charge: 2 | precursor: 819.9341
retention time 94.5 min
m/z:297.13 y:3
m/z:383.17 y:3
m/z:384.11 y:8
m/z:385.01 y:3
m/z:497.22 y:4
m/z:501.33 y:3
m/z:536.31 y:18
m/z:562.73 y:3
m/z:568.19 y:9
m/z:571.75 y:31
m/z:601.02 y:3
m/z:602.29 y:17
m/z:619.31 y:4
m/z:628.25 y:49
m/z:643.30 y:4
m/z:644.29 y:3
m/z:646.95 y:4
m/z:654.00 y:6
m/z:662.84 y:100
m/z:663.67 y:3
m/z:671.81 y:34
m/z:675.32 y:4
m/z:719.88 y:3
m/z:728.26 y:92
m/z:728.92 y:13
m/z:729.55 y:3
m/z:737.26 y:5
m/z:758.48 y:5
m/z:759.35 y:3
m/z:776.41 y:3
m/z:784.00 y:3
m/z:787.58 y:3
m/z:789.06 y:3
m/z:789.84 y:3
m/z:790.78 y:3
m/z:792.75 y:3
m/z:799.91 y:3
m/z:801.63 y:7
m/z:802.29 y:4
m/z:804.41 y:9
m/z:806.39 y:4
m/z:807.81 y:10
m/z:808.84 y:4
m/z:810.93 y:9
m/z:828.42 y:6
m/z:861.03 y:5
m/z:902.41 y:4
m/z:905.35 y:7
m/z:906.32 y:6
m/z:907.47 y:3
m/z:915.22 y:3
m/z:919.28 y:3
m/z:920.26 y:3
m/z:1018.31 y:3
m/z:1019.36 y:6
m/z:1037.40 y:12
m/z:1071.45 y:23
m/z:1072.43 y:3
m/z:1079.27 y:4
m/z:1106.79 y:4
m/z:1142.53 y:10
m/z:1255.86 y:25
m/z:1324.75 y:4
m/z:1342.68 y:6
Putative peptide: (tmt)-ALSTPESGVALSMF (high, 99%)
Cleavages seen: 7 of 13 | Source protein: Ethylmalonyl-CoA decarboxylase (Echdc1, Q9D9V3) | Organism: Mus musculus | Measured neutral mass: 1637.854 Da | Termini: one end was not made by the enzyme
Fragment annotation:
m/z:297.13 y:3 label:y2+
m/z:383.17 y:3 label:none
m/z:384.11 y:8 label:y3+
m/z:385.01 y:3 label:y3+ 13C
m/z:497.22 y:4 label:y4+
m/z:501.33 y:3 label:b3+
m/z:536.31 y:18 label:none
m/z:562.73 y:3 label:none
m/z:568.19 y:9 label:y5+
m/z:571.75 y:31 label:none
m/z:601.02 y:3 label:none
m/z:602.29 y:17 label:b4+
m/z:619.31 y:4 label:none
m/z:628.25 y:49 label:none
m/z:643.30 y:4 label:none
m/z:644.29 y:3 label:none
m/z:646.95 y:4 label:none
m/z:654.00 y:6 label:none
m/z:662.84 y:100 label:none
m/z:663.67 y:3 label:none
m/z:671.81 y:34 label:none
m/z:675.32 y:4 label:none
m/z:719.88 y:3 label:none
m/z:728.26 y:92 label:none
m/z:728.92 y:13 label:none
m/z:729.55 y:3 label:none
m/z:737.26 y:5 label:none
m/z:758.48 y:5 label:none
m/z:759.35 y:3 label:none
m/z:776.41 y:3 label:none
m/z:784.00 y:3 label:none
m/z:787.58 y:3 label:none
m/z:789.06 y:3 label:none
m/z:789.84 y:3 label:none
m/z:790.78 y:3 label:none
m/z:792.75 y:3 label:none
m/z:799.91 y:3 label:none
m/z:801.63 y:7 label:none
m/z:802.29 y:4 label:none
m/z:804.41 y:9 label:none
m/z:806.39 y:4 label:none
m/z:807.81 y:10 label:none
m/z:808.84 y:4 label:none
m/z:810.93 y:9 label:prec-H2O++
m/z:828.42 y:6 label:b6+
m/z:861.03 y:5 label:none
m/z:902.41 y:4 label:none
m/z:905.35 y:7 label:none
m/z:906.32 y:6 label:none
m/z:907.47 y:3 label:none
m/z:915.22 y:3 label:none
m/z:919.28 y:3 label:none
m/z:920.26 y:3 label:none
m/z:1018.31 y:3 label:none
m/z:1019.36 y:6 label:y10-H2O+
m/z:1037.40 y:12 label:y10+
m/z:1071.45 y:23 label:b9+
m/z:1072.43 y:3 label:b9+ 13C
m/z:1079.27 y:4 label:none
m/z:1106.79 y:4 label:none
m/z:1142.53 y:10 label:b10+
m/z:1255.86 y:25 label:none
m/z:1324.75 y:4 label:b12-H2O+
m/z:1342.68 y:6 label:b12+

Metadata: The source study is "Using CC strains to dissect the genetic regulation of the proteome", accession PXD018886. Species sampled: Mus musculus. The sample: material: liver; strain: Collaborative Cross inbred strains (mixed); mixed: 10 Collaborative Cross mice of both sexes plus pooled reference channel. The digest was prepared with trypsin. Instrument: Orbitrap Fusion Lumos; fragmentation: CID. Low-resolution MS/MS; allow 0.5 m/z on fragment masses.